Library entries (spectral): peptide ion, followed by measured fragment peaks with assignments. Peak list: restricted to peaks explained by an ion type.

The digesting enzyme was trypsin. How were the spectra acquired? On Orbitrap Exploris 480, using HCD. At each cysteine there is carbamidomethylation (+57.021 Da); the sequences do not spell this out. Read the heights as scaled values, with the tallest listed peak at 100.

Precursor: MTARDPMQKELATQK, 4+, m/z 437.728
101.071 / 7 = Q immonium
102.055 / 15 = E immonium
104.053 / 29 = M immonium
129.103 / 100 = y1-H2O+
130.087 / 10 = y1-NH3+
147.113 / 21 = y1+
205.100 / 4 = a2+
258.146 / 3 = y2-NH3+
343.174 / 3 = int(ARD)
376.222 / 3 = y3+
440.224 / 3 = int(ARDP)
444.221 / 11 = int(TARD)
447.254 / 4 = y4+
464.762 / 3 = y8-NH3++
505.936 / 6 = y13+++
539.621 / 12 = y14+++
560.351 / 4 = y5+
578.803 / 3 = y10-NH3++
587.318 / 13 = y10++
672.312 / 5 = b6+
689.385 / 6 = y6+
817.484 / 4 = y7+
ID confidence: high

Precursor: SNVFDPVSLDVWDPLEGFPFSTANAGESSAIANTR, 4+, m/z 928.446
120.081 / 42 = F immonium
159.091 / 40 = W immonium
175.119 / 15 = y1+
183.149 / 18 = int(PL-CO)
202.082 / 65 = b2+
211.144 / 16 = int(PL)
301.150 / 53 = b3+
340.186 / 27 = int(PLE)
358.174 / 28 = int(TANA)
390.211 / 23 = y3+
397.206 / 14 = int(PLEG)
461.246 / 71 = y4+
512.271 / 17 = int(PVSLD)
544.275 / 20 = int(PLEGF)
563.243 / 33 = b5+
574.331 / 59 = y5+
618.288 / 14 = int(PFSTAN)
645.370 / 37 = y6+
732.400 / 39 = y7+
759.371 / 41 = b7+
819.430 / 69 = y8+
838.903 / 17 = y17-NH3++
846.401 / 15 = b8+
847.409 / 88 = y17++
912.442 / 41 = y18-NH3++
941.468 / 14 = b9-H2O+
948.465 / 22 = y9+
959.482 / 25 = b9+
1005.495 / 100 = y10+
1074.512 / 26 = b10+
1076.535 / 33 = y11+
1119.048 / 27 = y22++
1173.578 / 37 = b11+
1190.576 / 39 = y12+
1261.610 / 19 = y13+
1362.678 / 16 = y14+
1449.702 / 15 = y15+
1474.683 / 23 = b13+
1693.820 / 19 = y17+
ID confidence: high

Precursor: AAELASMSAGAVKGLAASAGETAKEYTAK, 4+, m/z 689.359
102.055 / 36 = E immonium
104.053 / 12 = M immonium
115.087 / 60 = a2+
129.102 / 53 = y1-H2O+
136.076 / 35 = Y immonium
143.082 / 95 = b2+
147.113 / 14 = y1+
157.134 / 29 = int(LA-CO)
159.077 / 10 = int(AS)
185.129 / 18 = int(LA)
201.088 / 13 = int(AE)
242.150 / 25 = int(GLA)
272.125 / 80 = b3+
314.173 / 10 = int(AEL)
361.198 / 12 = y6-H2O++
385.209 / 24 = b4+
456.247 / 17 = b5+
549.280 / 10 = y10++
665.361 / 15 = y21+++
694.369 / 34 = y22+++
699.345 / 11 = y14++
738.053 / 37 = y23+++
767.060 / 82 = y24+++
784.406 / 18 = y16++
790.742 / 100 = y25+++
810.437 / 10 = y7+
828.439 / 36 = y26+++
848.453 / 17 = y17++
871.450 / 18 = y27+++
911.482 / 11 = y8+
962.013 / 21 = y20++
997.539 / 20 = y21++
1041.058 / 26 = y22++
1097.550 / 20 = y10+
1150.088 / 10 = y24++
1168.588 / 9 = y11+
ID confidence: high

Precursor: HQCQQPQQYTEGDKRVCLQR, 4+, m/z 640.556
101.071 / 23 = Q immonium
102.055 / 7 = E immonium
110.072 / 14 = H immonium
136.076 / 15 = Y immonium
175.119 / 7 = y1+
198.124 / 7 = int(QP-CO)
226.119 / 35 = int(QP)
266.125 / 14 = b2+
277.611 / 24 = b4++
333.127 / 8 = b5-NH3++
341.640 / 19 = b5++
354.178 / 18 = int(QQP)
390.167 / 9 = b6++
426.155 / 11 = b3+
445.682 / 5 = b7-NH3++
454.195 / 6 = b7++
454.571 / 5 = y11+++
480.283 / 54 = y7++
508.925 / 6 = y12+++
518.224 / 9 = b8++
554.215 / 31 = b4+
566.306 / 15 = y9++
599.756 / 5 = b9++
626.648 / 56 = y15+++
630.828 / 22 = y10++
636.301 / 9 = precursor-NH3++++
665.245 / 8 = b5-NH3+
681.352 / 69 = y11++
753.878 / 5 = y12-H2O++
754.373 / 7 = y12-NH3++
762.884 / 100 = y12++
817.909 / 12 = y13-H2O++
818.403 / 37 = y13-NH3++
826.914 / 96 = y13++
882.431 / 17 = y14-NH3++
890.945 / 16 = y14++
907.384 / 11 = b7+
930.957 / 11 = y15-NH3++
939.470 / 55 = y15++
1035.444 / 7 = b8+
ID confidence: high

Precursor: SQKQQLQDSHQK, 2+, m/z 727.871
129.102 / 90 = y1-H2O+
216.098 / 62 = b2+
257.160 / 41 = y2-H2O+
472.256 / 51 = b4+
499.259 / 31 = y4+
600.309 / 26 = b5+
620.326 / 92 = y10++
654.820 / 33 = b11++
719.356 / 100 = precursor-NH3++
742.353 / 36 = y6+
855.443 / 54 = y7+
983.485 / 66 = y8+
1094.520 / 51 = y9-NH3+
1111.565 / 57 = y9+
1239.647 / 53 = y10+
ID confidence: high

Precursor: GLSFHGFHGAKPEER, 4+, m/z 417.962
102.055 / 13 = E immonium
110.071 / 45 = H immonium
120.081 / 62 = F immonium
143.118 / 100 = a2+
171.113 / 17 = b2+
175.119 / 18 = y1+
240.136 / 10 = b3-H2O+
393.708 / 9 = y7++
413.704 / 24 = precursor-NH3++++
422.209 / 54 = y11+++
471.237 / 13 = y12+++
500.245 / 52 = y13+++
530.257 / 36 = y4+
564.284 / 29 = y10++
632.815 / 29 = y11++
ID confidence: high